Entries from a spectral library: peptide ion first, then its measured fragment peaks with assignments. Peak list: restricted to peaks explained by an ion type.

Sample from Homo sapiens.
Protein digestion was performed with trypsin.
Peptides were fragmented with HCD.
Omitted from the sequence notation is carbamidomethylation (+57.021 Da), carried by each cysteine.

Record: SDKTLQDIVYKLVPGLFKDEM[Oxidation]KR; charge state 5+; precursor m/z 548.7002
120.081 8 imm(F), 136.076 9 imm(Y), 155.081 6 int(PG), 175.071 4 a_2, 175.119 8 y_1,
185.165 5 int(IV-CO), 201.124 8 int(DI-CO), 203.066 6 b_2, 213.160 3 int(IV), 225.628 3 y_3++,
229.118 6 int(DI), 235.144 7 int(VY-CO), 263.139 3 int(VY), 268.166 6 int(PGL), 276.171 3 int(FK),
292.166 15 int(YK), 328.186 4 int(DIV), 331.161 4 b_3, 337.179 3 b_6++, 341.254 3 int(KLV),
394.692 10 b_7++, 405.248 3 int(YKL), 411.711 6 y_6++, 412.885 46 y_10+++, 414.203 3 b_4-H2O,
432.210 7 b_4, 453.246 3 y_7-CH4SO++, 485.244 14 y_7++, 504.318 9 int(IVYK), 515.294 3 y_4-CH4SO,
526.301 10 y_13+++, 527.286 7 b_5-H2O, 538.298 8 y_9-CH4SO++, 541.789 7 y_8++, 545.293 14 b_5,
570.298 20 y_9++, 579.291 5 y_4, 580.656 13 y_14+++, 586.825 26 y_10-CH4SO++, 609.821 3 y_10-H2O++,
610.318 4 y_10-H2O++ isotope, 613.679 18 y_15+++, 614.012 24 y_15+++ isotope, 618.824 100 y_10++, 646.349 3 b_11++,
651.371 6 y_16+++, 651.708 9 y_16+++ isotope, 668.364 12 y_11++, 673.353 5 b_6, 689.716 16 y_17+++,
690.050 21 y_17+++ isotope, 692.899 4 y_12-CH4SO++, 693.888 7 b_12-H2O++, 694.319 10 y_5, 702.890 15 b_12++,
724.901 19 y_12++, 752.422 3 b_13++, 756.953 3 y_13-CH4SO++, 757.450 3 y_13-CH4SO++ isotope, 758.420 4 y_6-CH4SO,
770.365 4 b_7-H2O, 771.346 4 b_7-NH3, 788.378 32 b_7, 788.949 13 y_13++, 822.415 8 y_6,
870.479 8 y_14++, 901.463 7 b_8, 905.489 4 y_7-CH4SO, 969.489 6 y_7, 1000.531 9 b_9,
1163.594 8 b_10, 1172.646 4 y_10-CH4SO, 1236.641 6 y_10
Confidence in the match: 99%